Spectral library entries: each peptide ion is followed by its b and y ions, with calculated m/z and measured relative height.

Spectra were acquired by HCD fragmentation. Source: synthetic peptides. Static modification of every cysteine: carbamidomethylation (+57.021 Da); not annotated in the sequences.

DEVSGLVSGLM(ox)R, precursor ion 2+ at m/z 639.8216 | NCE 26
'175.119','3' "y1"
'245.077','91' "b2"
'322.154','4' "y2"
'339.684','1' "y6²⁺"
'344.145','34' "b3"
'396.226','1' "y7²⁺"
'424.737','1' "y8²⁺"
'431.177','15' "b4"
'435.238','3' "y3"
'468.253','4' "y9²⁺"
'488.199','7' "b5"
'492.260','29' "y4"
'517.787','15' "y10²⁺"
'579.292','77' "y5"
'582.308','1' "y11²⁺"
'601.283','26' "b6"
'678.360','69' "y6"
'700.351','12' "b7"
'787.383','6' "b8"
'791.444','17' "y7"
'844.405','1' "b9"
'848.466','46' "y8"
'935.498','100' "y9"
'957.489','1' "b10"
'1034.566','15' "y10"
'1104.524','1' "b11"

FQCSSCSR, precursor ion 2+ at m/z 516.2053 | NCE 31
'175.119','3' "y1"
'262.151','3' "y2"
'276.134','24' "b2"
'298.626','1' "y5²⁺"
'378.642','3' "y6²⁺"
'422.182','4' "y3"
'436.165','3' "b3"
'442.671','3' "y7²⁺"
'509.214','9' "y4"
'596.246','29' "y5"
'756.276','100' "y6"
'884.335','5' "y7"

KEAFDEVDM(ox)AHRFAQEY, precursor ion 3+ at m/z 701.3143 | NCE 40
'182.081','100' "y1"
'258.145','17' "b2"
'329.182','11' "b3"
'476.250','5' "b4"
'591.277','14' "b5"
'720.320','15' "b6"
'813.389','24' "y6"
'819.388','6' "b7"
'934.415','11' "b8"
'950.448','21' "y7"
'1021.485','14' "y8"

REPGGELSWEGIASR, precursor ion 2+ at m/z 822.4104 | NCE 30
'175.119','49' "y1"
'262.151','6' "y2"
'286.151','93' "b2"
'503.294','94' "y5"
'571.267','6' "b10²⁺"
'599.778','6' "b11²⁺"
'626.289','36' "b6"
'679.839','31' "y13²⁺"
'739.373','8' "b7"
'818.416','7' "y7"
'826.405','22' "b8"
'905.448','28' "y8"
'1012.485','19' "b9"
'1018.532','28' "y9"
'1141.527','70' "b10"
'1198.549','29' "b11"
'1204.596','8' "y11"
'1311.633','17' "b12"
'1358.670','100' "y13"
'1382.670','16' "b13"
'1469.702','27' "b14"
'1487.713','35' "y14"

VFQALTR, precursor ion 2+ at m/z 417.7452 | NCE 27
'175.119','7' "y1"
'247.144','13' "b2"
'276.167','7' "y2"
'294.677','2' "y5²⁺"
'368.211','5' "y6²⁺"
'375.203','4' "b3"
'389.251','12' "y3"
'446.240','1' "b4"
'460.288','51' "y4"
'588.346','100' "y5"
'735.415','31' "y6"